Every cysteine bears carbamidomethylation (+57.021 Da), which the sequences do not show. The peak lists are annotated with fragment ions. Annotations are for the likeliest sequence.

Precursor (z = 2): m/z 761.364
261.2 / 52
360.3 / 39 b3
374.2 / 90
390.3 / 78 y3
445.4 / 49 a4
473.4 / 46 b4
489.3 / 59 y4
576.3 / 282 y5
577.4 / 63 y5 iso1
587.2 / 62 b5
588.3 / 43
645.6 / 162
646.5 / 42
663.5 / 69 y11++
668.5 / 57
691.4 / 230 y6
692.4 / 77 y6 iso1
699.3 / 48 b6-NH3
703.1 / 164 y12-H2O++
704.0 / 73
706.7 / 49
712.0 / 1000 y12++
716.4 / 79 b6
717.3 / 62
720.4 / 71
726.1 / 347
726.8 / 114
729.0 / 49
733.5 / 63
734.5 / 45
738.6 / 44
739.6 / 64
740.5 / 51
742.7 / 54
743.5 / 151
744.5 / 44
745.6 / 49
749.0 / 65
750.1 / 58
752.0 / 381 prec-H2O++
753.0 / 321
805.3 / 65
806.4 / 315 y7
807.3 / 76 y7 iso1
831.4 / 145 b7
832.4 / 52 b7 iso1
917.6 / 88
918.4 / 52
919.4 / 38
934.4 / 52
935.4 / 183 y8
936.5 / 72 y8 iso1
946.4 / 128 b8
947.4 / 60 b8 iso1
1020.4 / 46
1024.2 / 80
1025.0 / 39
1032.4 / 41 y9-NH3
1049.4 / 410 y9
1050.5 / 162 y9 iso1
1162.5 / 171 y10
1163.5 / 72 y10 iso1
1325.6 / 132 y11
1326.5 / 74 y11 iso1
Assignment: VPYLNEN[Deamidated]DSVTNR
Chance of being right: 95%
Other possibilities: nothing close
Modifications: deamidation on N7; Formula: C64H100N18O25; Monoisotopic mass: 1520.7107 Da; Order taken from the database: T11-R13

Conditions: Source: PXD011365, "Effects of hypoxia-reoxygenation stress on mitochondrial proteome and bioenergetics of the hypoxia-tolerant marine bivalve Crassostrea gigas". Species sampled: Magallana gigas. Experimental condition: material: gill mitochondria; extract: phosphoprotein-enriched mitochondrial proteins. Proteins were proteolysed with trypsin. Tandem mass spectra were obtained by CID. Fragment masses are of low resolution, good to about 0.5 m/z.